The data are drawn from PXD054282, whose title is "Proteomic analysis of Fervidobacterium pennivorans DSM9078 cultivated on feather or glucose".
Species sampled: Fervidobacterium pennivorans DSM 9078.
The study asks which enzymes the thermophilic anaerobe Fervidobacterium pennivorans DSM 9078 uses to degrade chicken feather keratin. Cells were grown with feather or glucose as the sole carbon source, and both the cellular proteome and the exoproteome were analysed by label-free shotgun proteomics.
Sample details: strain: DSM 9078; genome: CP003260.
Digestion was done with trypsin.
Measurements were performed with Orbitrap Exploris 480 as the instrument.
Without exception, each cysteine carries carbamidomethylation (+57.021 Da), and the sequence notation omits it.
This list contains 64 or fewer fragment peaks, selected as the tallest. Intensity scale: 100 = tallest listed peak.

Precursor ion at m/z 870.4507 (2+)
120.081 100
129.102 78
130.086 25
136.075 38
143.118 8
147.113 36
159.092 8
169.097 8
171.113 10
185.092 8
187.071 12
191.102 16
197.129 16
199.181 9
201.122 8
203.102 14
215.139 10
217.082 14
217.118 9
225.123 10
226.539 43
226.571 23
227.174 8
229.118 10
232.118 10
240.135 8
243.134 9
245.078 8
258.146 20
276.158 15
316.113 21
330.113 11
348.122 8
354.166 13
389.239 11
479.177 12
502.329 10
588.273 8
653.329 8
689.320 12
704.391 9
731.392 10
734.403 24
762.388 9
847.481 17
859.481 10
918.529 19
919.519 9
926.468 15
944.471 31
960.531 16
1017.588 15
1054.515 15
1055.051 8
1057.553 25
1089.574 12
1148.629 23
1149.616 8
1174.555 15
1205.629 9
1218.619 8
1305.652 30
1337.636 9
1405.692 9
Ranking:
1. DAEYIMVALGSTAGTIK (prob. 99%)
Modifications: none; Precursor mass error: +3.3 ppm; Share of listed intensity explained: 33%; Bond coverage: 9 of 16; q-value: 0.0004; Source protein: Pyruvate synthase subunit PorA (Ferpe_1201, H9UCP6); Residues: 261-277; Species: Fervidobacterium pennivorans
Identified fragments:
129.102  y1-H2O
130.086  y1-NH3
136.075  imm(Y)
147.113  y1
187.071  b2
240.135  internal-LGS-H2O
258.146  internal-LGS
316.113  b3
479.177  b4
734.403  y8
847.481  y9
918.529  y10
1017.588  y11
1148.629  y12